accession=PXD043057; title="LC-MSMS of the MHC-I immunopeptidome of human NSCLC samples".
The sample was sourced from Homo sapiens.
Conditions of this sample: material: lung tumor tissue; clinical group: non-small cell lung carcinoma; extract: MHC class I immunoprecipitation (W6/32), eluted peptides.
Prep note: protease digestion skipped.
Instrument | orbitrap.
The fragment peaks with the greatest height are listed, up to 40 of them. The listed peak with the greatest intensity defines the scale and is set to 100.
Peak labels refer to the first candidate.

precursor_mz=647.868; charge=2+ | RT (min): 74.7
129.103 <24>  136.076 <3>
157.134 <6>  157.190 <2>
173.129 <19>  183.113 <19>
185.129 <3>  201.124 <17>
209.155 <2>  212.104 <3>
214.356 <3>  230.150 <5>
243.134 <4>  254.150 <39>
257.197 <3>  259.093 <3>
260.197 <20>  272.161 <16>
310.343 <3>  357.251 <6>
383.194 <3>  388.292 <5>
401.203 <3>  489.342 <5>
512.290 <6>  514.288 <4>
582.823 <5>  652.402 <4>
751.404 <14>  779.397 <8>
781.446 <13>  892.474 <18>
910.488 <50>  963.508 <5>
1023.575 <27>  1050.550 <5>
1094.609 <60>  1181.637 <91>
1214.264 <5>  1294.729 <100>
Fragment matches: 260.197 [y2]; 388.292 [y3]; 489.342 [y4]; 652.402 [y5]; 781.446 [y6]; 910.488 [y7]; 1023.575 [y8]; 512.290 [y8(2+)]; 1094.609 [y9]; 1181.637 [y10]; 201.124 [b2]; 272.161 [b3]; 514.288 [b5]; 892.474 [y7-18]; 183.113 [b2-18]; 254.150 [b3-18]; 173.129 [a2]; 1294.729 [precursor]; 157.134 [internal AL-28]; 185.129 [internal AL]; 230.150 [internal TK]; 243.134 [internal LE]; 257.197 [internal KK]; 259.093 [internal EE]; 401.203 [internal SALE]; 136.076 [immonium Y]
Top candidate: LSALEEYTKKL
Assignment confidence: 99%
Molecular formula: C59H99N13O19
Theoretical neutral mass: 1293.7180 Da
Matched intensity: 86%